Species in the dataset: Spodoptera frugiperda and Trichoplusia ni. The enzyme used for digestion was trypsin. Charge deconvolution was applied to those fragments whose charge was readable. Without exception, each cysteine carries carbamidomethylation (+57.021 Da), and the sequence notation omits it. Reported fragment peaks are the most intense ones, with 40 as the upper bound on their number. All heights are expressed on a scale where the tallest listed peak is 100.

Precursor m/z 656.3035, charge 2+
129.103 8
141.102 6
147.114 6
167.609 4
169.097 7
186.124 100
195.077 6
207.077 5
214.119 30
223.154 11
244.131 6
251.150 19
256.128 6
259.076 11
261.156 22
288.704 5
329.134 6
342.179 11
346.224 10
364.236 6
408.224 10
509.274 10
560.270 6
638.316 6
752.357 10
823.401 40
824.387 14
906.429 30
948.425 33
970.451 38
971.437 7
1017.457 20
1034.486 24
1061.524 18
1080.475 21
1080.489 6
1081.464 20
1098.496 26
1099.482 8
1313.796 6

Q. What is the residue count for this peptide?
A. 11 residues in total.

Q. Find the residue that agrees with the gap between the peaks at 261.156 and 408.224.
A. Taking the difference yields 147.068, in agreement with phenylalanine (F), residue mass 147.068.

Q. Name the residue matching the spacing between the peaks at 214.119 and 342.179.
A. The gap is 128.060, which matches glutamine (Q), residue mass 128.059.

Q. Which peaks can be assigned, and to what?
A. 147.114 [y1], 261.156 [y2], 408.224 [y3], 509.274 [y4], 638.316 [y5], 752.357 [y6], 823.401 [y7], 1098.496 [y9], 214.119 [b2], 342.179 [b3], 129.103 [y1-H2O], 244.131 [y2-NH3], 906.429 [y8-CH4SO], 1034.486 [y9-CH4SO], 1080.475 [y9-H2O], 1081.464 [y9-NH3], 186.124 [a2]

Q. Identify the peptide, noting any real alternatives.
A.
1) NVQM[+15.9949]ANETFNK | 99%

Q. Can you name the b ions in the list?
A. b2 and b3.

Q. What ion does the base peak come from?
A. m/z 186.124 is labelled a2, which refers to the first 2 residues (NV), charge 1+, minus CO.